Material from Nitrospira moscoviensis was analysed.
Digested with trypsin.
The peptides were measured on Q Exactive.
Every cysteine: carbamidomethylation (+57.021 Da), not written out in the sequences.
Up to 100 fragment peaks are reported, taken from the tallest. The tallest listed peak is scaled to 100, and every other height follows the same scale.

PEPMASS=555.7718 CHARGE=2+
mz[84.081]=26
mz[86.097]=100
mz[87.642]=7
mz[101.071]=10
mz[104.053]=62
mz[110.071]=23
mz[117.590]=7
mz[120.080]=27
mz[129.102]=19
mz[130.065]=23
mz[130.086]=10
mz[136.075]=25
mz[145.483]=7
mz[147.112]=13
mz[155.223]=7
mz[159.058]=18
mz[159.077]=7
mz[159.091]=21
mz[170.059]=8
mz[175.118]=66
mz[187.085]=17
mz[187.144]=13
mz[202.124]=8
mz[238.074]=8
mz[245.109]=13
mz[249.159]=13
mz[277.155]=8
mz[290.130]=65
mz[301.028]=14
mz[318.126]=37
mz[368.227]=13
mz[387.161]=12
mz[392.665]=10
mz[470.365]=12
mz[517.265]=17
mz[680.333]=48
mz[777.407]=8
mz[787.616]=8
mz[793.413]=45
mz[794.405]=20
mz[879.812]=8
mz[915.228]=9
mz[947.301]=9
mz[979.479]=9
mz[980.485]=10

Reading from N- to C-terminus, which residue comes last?
Arginine, i.e. R.

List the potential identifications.
MWIYLNDR, 99%

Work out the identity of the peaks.
* 86.097 = imm. L/I
* 104.053 = imm. M
* 136.075 = imm. Y
* 159.091 = imm. W
* 175.118 = y1
* 249.159 = internal IY-CO
* 277.155 = internal IY
* 290.130 = a2
* 318.126 = b2
* 387.161 = y3-NH3
* 517.265 = y4
* 680.333 = y5
* 793.413 = y6